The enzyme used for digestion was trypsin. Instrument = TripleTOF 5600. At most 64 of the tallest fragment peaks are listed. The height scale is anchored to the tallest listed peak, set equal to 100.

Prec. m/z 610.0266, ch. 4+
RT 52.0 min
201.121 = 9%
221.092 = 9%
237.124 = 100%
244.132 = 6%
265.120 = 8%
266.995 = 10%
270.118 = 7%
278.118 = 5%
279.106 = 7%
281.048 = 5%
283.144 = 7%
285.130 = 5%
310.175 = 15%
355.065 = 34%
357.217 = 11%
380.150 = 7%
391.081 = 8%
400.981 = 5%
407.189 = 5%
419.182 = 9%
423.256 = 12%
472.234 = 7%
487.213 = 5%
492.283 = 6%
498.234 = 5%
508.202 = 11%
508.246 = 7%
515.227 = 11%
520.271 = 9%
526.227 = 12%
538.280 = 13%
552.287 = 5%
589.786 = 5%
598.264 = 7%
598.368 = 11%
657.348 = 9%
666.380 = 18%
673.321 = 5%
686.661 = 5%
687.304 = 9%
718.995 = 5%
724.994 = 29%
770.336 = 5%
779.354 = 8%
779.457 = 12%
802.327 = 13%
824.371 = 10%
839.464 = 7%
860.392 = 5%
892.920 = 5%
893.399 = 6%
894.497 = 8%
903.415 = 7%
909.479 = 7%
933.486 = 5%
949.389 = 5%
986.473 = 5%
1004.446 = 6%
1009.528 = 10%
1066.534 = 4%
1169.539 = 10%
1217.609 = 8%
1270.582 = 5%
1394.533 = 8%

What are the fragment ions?
310.175 [y2] | 423.256 [y3] | 538.280 [y4] | 666.380 [y5] | 779.457 [y6] | 894.497 [y7] | 1009.528 [y8] | 1169.539 [y9] | 1270.582 [y10] | 824.371 [y13++] | 892.920 [y14++] | 686.661 [y17+++] | 724.994 [y18+++] | 779.354 [y19+++] | 265.120 [b2] | 380.150 [b3] | 520.271 [y4-H2O] | 237.124 [a2] | 515.227 [int THFE]

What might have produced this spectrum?
TYDATTHFETTC[Carbamidomethyl]DDIKDIYK
Confidence: 99%
Competing matches: n/a

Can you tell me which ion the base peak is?
The ion a2 gives the peak at m/z 237.124; it corresponds to the first 2 residues (TY), charge 1+, minus CO.

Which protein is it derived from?
Rab GDP dissociation inhibitor (GSONMT00057128001, A0A060XXW6), residues 475 to 494; it is shared, with other genes numbering 4.